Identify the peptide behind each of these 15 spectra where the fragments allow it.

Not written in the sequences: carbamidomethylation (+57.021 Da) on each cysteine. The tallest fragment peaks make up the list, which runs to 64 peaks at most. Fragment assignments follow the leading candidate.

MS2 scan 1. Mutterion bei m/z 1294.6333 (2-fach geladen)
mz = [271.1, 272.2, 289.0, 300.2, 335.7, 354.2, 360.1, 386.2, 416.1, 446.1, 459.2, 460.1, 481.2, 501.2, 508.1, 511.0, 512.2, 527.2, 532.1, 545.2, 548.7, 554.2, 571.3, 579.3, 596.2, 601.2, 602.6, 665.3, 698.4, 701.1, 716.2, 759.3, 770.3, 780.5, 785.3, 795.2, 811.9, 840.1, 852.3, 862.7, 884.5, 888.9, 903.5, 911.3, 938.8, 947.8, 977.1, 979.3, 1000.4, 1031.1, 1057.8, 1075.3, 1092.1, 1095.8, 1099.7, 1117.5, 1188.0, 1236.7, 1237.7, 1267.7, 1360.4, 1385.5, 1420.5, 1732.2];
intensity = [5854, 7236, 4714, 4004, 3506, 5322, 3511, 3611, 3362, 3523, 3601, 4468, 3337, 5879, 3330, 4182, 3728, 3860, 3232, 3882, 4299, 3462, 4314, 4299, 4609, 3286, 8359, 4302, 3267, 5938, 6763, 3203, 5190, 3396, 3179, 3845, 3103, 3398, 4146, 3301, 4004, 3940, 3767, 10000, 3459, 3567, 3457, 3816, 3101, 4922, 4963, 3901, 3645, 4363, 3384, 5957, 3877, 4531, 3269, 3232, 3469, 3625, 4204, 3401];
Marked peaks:
289.0  y2
501.2  y4
770.3  y7
1236.7  y12
272.2  b3
701.1  b7
271.1  y2-H2O
1237.7  y12 13C
Candidate: AEAANFPFCTIEPNVGVVAVPDNR with an M+1 precursor, probability 45%

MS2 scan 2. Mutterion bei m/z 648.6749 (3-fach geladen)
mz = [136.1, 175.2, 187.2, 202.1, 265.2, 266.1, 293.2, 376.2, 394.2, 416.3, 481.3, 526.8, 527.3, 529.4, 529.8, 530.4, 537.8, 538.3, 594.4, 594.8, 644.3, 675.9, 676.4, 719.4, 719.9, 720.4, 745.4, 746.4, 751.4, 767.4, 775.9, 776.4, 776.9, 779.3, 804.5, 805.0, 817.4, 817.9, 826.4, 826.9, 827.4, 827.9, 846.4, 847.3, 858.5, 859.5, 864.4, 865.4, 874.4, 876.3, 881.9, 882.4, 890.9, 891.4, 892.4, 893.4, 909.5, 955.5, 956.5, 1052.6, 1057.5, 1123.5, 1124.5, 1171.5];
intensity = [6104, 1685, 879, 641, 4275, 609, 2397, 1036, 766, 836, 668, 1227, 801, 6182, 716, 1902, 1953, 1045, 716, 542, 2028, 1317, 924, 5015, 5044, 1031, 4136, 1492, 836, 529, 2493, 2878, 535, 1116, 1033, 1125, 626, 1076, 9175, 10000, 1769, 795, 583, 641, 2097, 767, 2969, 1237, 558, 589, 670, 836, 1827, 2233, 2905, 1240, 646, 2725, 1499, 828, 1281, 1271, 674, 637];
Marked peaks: no ion series assigned
Candidate: not identified

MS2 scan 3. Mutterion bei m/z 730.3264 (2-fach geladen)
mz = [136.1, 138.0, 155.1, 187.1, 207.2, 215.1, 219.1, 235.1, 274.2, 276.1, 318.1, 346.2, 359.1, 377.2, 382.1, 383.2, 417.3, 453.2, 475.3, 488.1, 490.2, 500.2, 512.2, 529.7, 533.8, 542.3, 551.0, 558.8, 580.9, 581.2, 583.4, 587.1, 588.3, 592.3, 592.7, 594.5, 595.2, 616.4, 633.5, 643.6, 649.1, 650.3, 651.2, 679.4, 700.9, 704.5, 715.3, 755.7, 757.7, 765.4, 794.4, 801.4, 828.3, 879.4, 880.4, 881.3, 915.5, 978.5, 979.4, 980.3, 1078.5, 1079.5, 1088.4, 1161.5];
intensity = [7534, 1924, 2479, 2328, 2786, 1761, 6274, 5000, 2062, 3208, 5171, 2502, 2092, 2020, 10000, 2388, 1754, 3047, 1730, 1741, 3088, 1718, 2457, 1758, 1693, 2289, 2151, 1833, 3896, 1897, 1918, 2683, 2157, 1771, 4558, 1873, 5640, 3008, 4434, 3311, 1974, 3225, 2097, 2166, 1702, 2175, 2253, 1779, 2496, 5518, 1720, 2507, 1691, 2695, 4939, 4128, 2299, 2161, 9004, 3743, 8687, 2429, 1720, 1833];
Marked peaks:
276.1  y2
490.2  y4
650.3  y5
765.4  y6
880.4  y7
979.4  y8
1078.5  y9
235.1  b2
382.1  b3
207.2  a2
453.2  a4
383.2  b3 13C
980.3  y8 13C
1079.5  y9 13C
Candidate: YAM(ox)VVN(deam)DCTIEK, probability 98%

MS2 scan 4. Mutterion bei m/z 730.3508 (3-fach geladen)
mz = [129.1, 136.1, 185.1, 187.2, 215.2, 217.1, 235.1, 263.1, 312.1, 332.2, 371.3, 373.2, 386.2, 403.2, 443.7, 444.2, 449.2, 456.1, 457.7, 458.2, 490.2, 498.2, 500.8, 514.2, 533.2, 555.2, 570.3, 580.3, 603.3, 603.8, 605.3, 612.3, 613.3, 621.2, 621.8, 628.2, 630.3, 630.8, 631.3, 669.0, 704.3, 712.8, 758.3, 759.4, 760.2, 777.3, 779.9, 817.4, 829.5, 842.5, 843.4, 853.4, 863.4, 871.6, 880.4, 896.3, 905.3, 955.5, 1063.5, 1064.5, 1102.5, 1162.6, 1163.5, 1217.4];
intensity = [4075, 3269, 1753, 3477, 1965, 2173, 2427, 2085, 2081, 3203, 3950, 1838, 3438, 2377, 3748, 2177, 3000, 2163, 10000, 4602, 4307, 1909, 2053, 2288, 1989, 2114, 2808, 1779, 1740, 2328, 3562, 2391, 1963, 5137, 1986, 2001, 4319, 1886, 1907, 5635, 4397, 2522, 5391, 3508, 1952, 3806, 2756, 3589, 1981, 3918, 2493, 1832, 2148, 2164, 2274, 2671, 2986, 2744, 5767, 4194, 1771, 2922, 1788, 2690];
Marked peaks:
332.2  y3
403.2  y4
490.2  y5
605.3  y6
704.3  y7
817.4  y8
1063.5  y10
1162.6  y11
777.3  b7
457.7  b8++
514.2  b9++
621.2  b11++
129.1  y1-H2O
386.2  y4-NH3
456.1  b4-H2O
896.3  b8-H2O
612.3  b11-H2O++
1064.5  y10 13C
1163.5  y11 13C
Candidate: KDTETSN(deam)HLVDMIVDSAGQK, probability 95%

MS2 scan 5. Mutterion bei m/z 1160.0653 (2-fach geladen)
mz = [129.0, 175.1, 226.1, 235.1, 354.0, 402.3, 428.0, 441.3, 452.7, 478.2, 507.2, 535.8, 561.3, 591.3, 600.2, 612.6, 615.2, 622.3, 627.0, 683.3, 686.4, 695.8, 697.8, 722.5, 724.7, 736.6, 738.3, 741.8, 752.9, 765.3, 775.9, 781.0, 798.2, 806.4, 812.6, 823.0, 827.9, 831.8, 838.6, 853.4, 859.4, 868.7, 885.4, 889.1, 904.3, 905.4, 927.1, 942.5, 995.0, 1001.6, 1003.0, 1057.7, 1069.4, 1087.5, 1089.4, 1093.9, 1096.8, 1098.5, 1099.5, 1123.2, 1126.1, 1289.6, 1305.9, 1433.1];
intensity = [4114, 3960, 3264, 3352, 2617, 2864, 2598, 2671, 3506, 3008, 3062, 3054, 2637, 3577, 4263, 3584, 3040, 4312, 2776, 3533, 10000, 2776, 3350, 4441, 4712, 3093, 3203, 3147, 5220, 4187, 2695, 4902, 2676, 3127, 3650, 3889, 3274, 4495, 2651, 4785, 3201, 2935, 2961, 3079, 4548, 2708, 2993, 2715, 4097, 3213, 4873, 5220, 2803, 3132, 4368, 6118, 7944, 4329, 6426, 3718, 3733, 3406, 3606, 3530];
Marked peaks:
686.4  y6
1001.6  y9
1098.5  y10
235.1  b2
478.2  b4
591.3  b5
129.0  y1-H2O
Candidate: AYENITATIDQPNNSPQVSQK with an M+1 precursor, probability 70%

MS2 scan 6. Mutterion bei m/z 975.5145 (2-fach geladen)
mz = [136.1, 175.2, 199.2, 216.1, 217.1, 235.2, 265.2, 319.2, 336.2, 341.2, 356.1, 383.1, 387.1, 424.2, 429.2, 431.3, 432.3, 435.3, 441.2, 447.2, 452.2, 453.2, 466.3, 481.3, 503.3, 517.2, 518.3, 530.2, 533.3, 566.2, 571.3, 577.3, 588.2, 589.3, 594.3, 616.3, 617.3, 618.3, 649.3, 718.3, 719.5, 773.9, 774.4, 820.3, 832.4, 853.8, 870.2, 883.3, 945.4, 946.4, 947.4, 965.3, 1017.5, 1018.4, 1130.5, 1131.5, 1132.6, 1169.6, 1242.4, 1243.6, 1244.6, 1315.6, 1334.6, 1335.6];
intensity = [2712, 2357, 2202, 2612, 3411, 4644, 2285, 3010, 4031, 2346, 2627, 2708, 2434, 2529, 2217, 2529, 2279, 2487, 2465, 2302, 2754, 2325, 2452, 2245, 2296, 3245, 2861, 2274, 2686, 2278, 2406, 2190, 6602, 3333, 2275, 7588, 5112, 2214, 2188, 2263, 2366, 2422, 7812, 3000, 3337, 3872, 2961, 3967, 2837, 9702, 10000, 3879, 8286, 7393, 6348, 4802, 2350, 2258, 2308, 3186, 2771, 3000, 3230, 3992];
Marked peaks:
319.2  y3
533.3  y5
832.4  y8
1334.6  y12
853.8  y16++
503.3  b5
616.3  b6
217.1  a2
136.1  imm Y
Candidate: FPSGNLPEIYN(deam)ALTITAK, probability 65%

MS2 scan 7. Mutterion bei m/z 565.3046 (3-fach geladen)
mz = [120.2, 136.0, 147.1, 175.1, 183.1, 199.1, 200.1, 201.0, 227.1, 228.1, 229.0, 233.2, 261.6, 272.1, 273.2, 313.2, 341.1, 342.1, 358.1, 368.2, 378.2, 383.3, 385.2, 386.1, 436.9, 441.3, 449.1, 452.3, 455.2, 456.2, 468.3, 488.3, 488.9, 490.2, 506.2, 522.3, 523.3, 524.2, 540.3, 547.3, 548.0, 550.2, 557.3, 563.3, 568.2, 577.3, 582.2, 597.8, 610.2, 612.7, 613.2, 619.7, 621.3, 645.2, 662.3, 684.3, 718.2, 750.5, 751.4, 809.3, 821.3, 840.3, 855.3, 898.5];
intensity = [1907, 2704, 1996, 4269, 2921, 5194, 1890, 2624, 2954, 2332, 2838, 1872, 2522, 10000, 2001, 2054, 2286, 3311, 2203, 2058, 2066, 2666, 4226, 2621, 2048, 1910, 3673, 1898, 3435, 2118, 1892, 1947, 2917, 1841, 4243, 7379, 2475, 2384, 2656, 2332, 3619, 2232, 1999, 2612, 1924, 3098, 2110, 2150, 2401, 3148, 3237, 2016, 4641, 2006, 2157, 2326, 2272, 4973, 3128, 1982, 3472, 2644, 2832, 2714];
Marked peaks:
175.1  y1
272.1  y2
385.2  y3
522.3  y4
261.6  y4++
621.3  y5
750.5  y6
449.1  y7++
506.2  y8++
563.3  y9++
684.3  y11++
229.0  b2
455.2  b4
568.2  b5
368.2  y3-NH3
550.2  b5-H2O
577.3  b10-H2O++
201.0  a2
540.3  a5
120.2  imm F
523.3  y4 13C
751.4  y6 13C
Candidate: LDPELDLFEVHLPR with an M+1 precursor, probability 99%

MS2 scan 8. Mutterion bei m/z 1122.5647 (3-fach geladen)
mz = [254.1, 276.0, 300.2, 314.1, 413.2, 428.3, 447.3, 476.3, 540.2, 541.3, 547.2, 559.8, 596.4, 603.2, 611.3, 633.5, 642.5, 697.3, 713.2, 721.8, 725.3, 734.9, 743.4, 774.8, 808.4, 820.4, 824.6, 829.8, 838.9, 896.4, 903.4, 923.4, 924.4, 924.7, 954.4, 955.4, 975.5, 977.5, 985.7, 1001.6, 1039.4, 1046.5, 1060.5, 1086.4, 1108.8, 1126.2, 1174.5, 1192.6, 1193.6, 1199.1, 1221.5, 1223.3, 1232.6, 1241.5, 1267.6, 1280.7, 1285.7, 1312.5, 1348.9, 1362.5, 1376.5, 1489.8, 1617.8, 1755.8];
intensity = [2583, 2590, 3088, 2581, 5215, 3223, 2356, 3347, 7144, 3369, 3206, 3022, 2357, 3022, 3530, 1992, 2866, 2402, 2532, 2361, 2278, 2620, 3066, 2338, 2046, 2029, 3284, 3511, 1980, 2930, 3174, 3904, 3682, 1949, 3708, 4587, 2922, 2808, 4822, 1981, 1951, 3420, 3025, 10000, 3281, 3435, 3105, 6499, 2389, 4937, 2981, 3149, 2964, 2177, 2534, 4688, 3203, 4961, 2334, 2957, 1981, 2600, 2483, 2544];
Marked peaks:
540.2  y5
611.3  y6
1086.4  y10
300.2  b3
413.2  b4
923.4  b8
1192.6  b11
1489.8  b14
1617.8  b15
1046.5  b19++
1232.6  b23++
541.3  y5 13C
1193.6  b11 13C
Candidate: VAEIIIQRPGDSPIQQCVSTSPSYQAPVSTH, probability 90%

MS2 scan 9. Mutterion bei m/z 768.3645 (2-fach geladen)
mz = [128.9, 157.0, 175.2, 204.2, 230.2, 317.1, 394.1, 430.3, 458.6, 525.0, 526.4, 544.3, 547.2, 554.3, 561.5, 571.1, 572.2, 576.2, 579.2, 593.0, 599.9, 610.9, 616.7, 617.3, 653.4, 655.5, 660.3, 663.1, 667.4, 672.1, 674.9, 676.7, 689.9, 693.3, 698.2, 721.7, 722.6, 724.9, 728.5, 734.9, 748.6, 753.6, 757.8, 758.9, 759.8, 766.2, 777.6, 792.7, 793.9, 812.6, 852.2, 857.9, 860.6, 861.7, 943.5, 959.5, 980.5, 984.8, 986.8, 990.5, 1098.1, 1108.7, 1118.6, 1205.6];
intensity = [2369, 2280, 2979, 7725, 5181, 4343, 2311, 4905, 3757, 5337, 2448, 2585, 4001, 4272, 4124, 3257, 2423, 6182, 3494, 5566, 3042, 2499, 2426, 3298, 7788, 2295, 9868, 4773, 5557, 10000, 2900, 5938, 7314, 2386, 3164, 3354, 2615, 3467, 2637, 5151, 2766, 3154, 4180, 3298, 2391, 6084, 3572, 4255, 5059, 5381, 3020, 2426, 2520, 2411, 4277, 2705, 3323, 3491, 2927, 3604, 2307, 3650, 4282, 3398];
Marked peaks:
204.2  y2
317.1  y3
430.3  y4
860.6  y8
1118.6  y10
1205.6  y11
230.2  b2
547.2  b5
Candidate: NN(deam)TSEESNTQLIGK, probability 55%; N(deam)NTSEESNTQLIGK, probability 40%
The site of the modification is ambiguous.

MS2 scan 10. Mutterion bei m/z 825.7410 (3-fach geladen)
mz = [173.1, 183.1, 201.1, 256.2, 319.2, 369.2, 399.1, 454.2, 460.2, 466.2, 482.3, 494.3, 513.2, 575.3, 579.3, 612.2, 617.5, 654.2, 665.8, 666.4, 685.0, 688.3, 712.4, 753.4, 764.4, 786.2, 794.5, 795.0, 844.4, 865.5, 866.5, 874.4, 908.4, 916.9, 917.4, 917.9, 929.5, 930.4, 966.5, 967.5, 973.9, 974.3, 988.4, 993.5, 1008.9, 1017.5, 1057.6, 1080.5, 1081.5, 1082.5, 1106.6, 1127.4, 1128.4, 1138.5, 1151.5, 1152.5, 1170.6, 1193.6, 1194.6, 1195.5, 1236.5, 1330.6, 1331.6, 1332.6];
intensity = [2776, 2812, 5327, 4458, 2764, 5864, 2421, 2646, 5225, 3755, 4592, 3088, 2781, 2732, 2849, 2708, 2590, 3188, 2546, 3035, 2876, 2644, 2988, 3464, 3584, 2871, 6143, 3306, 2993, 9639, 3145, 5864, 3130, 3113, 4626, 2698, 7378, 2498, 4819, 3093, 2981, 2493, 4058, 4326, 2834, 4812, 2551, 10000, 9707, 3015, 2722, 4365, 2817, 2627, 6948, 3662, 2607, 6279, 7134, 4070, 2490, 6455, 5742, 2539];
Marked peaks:
319.2  y3
466.2  y4
579.3  y5
764.4  y7
966.5  y9
1080.5  y10
1193.6  y11
1330.6  y12
665.8  y12++
917.4  y17++
973.9  y18++
1017.5  y19++
1138.5  y22++
201.1  b2
1151.5  b23++
183.1  b2-H2O
513.2  b6-NH3
173.1  a2
967.5  y9 13C
1331.6  y12 13C
Candidate: LSGGQSIEQSSAHLNAMNALFGSR, probability 99%

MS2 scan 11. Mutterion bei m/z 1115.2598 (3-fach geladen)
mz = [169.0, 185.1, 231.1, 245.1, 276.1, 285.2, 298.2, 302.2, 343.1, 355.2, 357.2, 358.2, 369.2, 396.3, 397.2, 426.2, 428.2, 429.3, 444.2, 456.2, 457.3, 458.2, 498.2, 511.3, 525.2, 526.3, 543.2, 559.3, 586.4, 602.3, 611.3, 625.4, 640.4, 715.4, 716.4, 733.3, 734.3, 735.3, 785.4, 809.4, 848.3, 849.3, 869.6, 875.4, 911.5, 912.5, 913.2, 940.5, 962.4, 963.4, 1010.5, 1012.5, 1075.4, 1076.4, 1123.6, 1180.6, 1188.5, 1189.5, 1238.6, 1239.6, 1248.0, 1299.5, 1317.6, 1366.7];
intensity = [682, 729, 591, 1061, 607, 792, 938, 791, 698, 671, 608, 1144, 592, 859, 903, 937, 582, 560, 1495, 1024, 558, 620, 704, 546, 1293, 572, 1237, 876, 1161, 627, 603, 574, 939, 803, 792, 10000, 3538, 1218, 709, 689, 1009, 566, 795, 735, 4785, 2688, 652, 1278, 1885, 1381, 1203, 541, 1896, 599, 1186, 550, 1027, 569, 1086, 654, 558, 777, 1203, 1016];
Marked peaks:
276.1  y2
733.3  y7
848.3  y8
962.4  y9
1075.4  y10
1188.5  y11
1317.6  y12
231.1  b2
302.2  b3
444.2  b5
543.2  b6
940.5  b10
785.4  b16++
715.4  y7-H2O
1299.5  y12-H2O
355.2  b4-H2O
426.2  b5-H2O
525.2  b6-H2O
809.4  b9-H2O
526.3  b6-H2O 13C
734.3  y7 13C
849.3  y8 13C
963.4  y9 13C
1076.4  y10 13C
1189.5  y11 13C
Candidate: TEAAAVLGNLAYKPAVPFLVELLNDPSSGETR with an M+1 precursor, probability 90%

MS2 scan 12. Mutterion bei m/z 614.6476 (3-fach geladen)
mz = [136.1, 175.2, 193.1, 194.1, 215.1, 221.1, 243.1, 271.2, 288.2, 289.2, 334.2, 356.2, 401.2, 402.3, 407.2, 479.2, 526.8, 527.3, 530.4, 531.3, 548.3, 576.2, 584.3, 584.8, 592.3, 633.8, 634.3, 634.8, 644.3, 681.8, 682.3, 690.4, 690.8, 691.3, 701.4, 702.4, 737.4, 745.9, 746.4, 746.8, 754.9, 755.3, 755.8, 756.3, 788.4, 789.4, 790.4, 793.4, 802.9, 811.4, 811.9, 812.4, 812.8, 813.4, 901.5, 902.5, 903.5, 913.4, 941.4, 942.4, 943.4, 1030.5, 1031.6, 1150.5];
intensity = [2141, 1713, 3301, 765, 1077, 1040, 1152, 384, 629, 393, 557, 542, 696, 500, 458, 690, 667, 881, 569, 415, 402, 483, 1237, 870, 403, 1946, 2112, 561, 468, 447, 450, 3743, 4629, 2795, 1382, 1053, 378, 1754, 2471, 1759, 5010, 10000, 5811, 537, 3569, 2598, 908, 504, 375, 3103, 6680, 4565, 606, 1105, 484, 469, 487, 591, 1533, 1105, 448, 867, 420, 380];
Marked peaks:
175.2  y1
288.2  y2
401.2  y3
530.4  y4
644.3  y5
701.4  y6
788.4  y7
901.5  y8
1030.5  y9
584.3  y10++
634.3  y11++
690.8  y12++
755.3  y13++
811.9  y14++
221.1  b2
334.2  b3
576.2  b5
812.4  b7
941.4  b8
271.2  y2-NH3
1150.5  y10-NH3
745.9  y13-H2O++
193.1  a2
548.3  a5
136.1  imm Y
942.4  b8 13C
1031.6  y9 13C
Candidate: GYIELVDEISGNEILR plus a sodium ion in place of a proton (+21.982 Da), site not determined, probability 90%

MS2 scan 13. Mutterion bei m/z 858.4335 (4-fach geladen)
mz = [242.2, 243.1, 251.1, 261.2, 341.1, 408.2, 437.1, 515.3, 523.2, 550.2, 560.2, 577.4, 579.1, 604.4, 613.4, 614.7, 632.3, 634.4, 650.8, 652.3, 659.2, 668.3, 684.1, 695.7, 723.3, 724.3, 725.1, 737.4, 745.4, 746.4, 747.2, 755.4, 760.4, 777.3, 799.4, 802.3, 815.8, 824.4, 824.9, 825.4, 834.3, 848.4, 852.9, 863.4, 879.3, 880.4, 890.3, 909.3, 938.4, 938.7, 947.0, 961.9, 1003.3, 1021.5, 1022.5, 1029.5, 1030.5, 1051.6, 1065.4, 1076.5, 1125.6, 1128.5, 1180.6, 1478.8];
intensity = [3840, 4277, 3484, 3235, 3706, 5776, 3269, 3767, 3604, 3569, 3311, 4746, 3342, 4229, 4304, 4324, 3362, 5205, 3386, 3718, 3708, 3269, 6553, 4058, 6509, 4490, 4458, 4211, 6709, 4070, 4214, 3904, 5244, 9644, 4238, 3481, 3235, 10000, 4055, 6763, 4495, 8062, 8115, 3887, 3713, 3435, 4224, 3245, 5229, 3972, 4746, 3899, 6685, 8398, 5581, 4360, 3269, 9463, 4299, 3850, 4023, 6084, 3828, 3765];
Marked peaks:
261.2  y3
408.2  y4
523.2  y5
652.3  y6
723.3  y7
824.4  y8
1051.6  y10
251.1  b2
1029.5  b9
515.3  b9++
1128.5  b10
243.1  y3-H2O
799.4  b7-H2O
1076.5  b20++ or b30+++
1030.5  b9 13C
Candidate: LHSPERPVIVFDGAM(ox)GTSLQVQNLTAEDFGGK with an M+1 precursor, probability 90%

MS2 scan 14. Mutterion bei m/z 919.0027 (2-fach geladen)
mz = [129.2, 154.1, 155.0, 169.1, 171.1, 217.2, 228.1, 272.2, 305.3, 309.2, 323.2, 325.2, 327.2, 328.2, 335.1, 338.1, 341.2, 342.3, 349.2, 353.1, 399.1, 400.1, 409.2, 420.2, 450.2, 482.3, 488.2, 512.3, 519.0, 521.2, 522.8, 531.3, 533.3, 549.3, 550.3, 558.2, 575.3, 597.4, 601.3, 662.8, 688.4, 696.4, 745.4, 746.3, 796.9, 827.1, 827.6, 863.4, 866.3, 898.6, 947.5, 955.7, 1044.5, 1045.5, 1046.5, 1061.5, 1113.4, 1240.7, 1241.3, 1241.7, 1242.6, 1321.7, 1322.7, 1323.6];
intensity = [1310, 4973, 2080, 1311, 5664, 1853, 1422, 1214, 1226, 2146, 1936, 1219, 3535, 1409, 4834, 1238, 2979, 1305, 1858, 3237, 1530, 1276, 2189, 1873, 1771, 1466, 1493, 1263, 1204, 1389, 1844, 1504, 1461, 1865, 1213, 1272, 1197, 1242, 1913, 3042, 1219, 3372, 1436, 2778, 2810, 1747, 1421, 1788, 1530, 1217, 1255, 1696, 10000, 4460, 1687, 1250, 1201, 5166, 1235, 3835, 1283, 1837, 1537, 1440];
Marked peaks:
349.2  y3
420.2  y4
533.3  y5
947.5  y9
1044.5  y10
522.8  y10++
1240.7  y12
796.9  y16++
399.1  b4
597.4  b6
129.2  y1-H2O
217.2  a2
1045.5  y10 13C
Candidate: MIPGPTPVPETALLAMAK, probability 99%

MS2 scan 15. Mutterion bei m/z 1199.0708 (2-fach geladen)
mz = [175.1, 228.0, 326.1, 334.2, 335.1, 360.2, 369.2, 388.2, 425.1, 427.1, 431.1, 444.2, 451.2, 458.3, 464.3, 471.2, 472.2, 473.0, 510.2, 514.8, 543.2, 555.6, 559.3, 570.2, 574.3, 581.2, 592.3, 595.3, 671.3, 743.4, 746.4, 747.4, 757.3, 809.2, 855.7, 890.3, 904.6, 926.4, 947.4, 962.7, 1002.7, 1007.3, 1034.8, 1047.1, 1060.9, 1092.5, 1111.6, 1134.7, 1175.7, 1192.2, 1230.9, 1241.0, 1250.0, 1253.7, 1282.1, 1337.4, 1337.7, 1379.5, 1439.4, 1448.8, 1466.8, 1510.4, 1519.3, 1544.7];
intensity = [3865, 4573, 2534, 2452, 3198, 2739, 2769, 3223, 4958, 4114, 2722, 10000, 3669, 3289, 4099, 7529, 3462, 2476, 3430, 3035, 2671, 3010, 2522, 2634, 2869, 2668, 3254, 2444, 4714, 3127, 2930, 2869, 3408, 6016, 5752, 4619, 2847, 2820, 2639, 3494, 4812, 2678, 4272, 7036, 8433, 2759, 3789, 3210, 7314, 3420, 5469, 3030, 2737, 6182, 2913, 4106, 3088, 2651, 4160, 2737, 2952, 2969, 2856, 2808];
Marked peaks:
175.1  y1
444.2  y4
855.7  y8
1002.7  y9
1337.7  y12
1466.8  y13
1134.7  y20++
1448.8  y13-H2O
471.2  b4-H2O
570.2  b5-H2O
671.3  y6 or b6-H2O
Candidate: EPFDVTNQEGN(deam)YFLANLPATR, probability 85%

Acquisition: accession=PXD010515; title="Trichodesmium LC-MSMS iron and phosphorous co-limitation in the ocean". Organism of origin: Trichodesmium erythraeum IMS101. Conditions of this sample: strain: IMS101. Protease used: trypsin. Tandem mass spectra were obtained on Orbitrap Fusion. Fragment masses are of low resolution, good to about 0.5 m/z.